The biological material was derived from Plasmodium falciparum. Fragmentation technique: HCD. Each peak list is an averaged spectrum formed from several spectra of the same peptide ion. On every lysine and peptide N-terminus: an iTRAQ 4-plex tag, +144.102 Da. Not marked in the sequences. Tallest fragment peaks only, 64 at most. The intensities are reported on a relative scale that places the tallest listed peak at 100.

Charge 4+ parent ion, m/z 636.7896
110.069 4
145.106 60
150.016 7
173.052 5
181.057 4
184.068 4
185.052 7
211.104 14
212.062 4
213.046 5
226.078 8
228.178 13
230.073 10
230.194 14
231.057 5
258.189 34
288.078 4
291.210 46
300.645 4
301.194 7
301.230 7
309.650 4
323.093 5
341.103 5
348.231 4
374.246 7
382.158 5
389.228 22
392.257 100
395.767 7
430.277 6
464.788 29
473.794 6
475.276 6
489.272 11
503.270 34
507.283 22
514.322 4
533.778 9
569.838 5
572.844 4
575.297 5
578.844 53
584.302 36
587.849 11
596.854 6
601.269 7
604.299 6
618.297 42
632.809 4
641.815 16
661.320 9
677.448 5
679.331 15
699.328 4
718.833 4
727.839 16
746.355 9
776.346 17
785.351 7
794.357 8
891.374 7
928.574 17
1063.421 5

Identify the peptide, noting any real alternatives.
LMNDQNDDGDDTKDGDDTK 99%

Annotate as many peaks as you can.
{"291.210": "y1", "392.257": "y2", "507.283": "y3", "679.331": "y5", "794.357": "y6", "533.778": "y7^2+", "584.302": "y8^2+", "641.815": "y9^2+", "699.328": "y10^2+", "727.839": "y11^2+", "785.351": "y12^2+", "258.189": "b1", "389.228": "b2", "503.270": "b3", "618.297": "b4", "746.355": "b5", "374.246": "y2-H2O", "489.272": "y3-H2O", "604.299": "y4-H2O", "661.320": "y5-H2O", "776.346": "y6-H2O", "575.297": "y8-H2O^2+", "632.809": "y9-H2O^2+", "718.833": "y11-H2O^2+", "891.374": "y14-NH3^2+", "601.269": "b4-NH3", "230.194": "a1", "475.276": "a3", "173.052": "internal-DG", "230.073": "internal-ND", "231.057": "internal-DD", "288.078": "internal-DDG", "145.106": "tag ion"}

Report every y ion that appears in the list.
y1, y2, y3, y5, y6, y7, y8, y9, y10, y11 and y12.

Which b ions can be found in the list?
b1, b2, b3, b4 and b5.

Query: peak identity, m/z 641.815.
m/z 641.815 is y9^2+: the last 9 residues (DTKDGDDTK), charge 2+.